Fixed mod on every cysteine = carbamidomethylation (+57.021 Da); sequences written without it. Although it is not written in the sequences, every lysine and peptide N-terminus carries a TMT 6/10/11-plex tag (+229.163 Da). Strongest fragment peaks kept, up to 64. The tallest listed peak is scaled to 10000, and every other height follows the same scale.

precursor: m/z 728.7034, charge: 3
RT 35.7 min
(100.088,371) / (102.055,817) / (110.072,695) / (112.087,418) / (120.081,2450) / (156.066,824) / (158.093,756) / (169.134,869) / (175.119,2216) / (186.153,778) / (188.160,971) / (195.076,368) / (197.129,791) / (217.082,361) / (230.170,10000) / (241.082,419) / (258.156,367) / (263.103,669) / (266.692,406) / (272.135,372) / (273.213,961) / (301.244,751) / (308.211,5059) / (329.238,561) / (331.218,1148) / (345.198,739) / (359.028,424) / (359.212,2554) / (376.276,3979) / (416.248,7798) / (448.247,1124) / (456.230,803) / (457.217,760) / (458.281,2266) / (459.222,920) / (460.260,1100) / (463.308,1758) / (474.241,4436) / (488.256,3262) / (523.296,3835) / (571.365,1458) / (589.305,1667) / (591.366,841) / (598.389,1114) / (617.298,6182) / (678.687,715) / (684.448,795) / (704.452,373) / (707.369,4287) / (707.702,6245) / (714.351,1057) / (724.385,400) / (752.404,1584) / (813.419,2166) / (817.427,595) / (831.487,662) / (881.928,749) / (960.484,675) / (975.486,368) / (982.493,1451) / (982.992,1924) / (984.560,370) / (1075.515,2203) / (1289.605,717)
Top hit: EEEPVFDVDSEM[Oxidation]RK (99%)
PTMs: oxidation on M12
Chemical formula: C88[13C]8H152N20[15N]2O33S
Precursor error: +2.8 ppm
Bonds covered: 10 of 13
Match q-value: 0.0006
Protein match: Titin (Ttn, A2ASS6)
Location: 27970-27983
Order taken from the database: V8-D9, S10-M12
Explained peaks: immonium E 102.055 | immonium R-NH3 112.087 | immonium F 120.081 | whole tag 230.170 | y2 2+ 266.692 | a1 331.218 | b1 359.212 | y1 376.276 | y5-CH4SO 2+ 416.248 | y5 2+ 448.247 | internal-PVFD 459.222 | a2 460.260 | b2 488.256 | a3 589.305 | b3 617.298 | prec-CH4SO 3+ 707.369 | prec-CH4SO 3+ isotope 707.702 | b4 714.351 | b5 813.419 | y5-CH4SO 831.487 | b6 960.484 | b7 1075.515 | b9 1289.605

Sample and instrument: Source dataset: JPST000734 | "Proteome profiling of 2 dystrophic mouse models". Taxonomy: Mus musculus. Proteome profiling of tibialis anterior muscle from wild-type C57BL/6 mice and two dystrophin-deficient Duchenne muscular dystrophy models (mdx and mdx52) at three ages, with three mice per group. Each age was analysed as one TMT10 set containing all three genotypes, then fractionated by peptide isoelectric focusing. Conditions of this sample: strain: C57BL/6 background; material: tibialis anterior muscle; health: mixed: healthy and Duchenne muscular dystrophy models; time: 80 weeks of age; multiplexed genotypes: wild type, mdx, mdx52 (3 mice each); fraction: IEF fraction 09. The enzyme used for digestion was trypsin. Peptides were fragmented with HCD and the spectra were recorded on Q Exactive.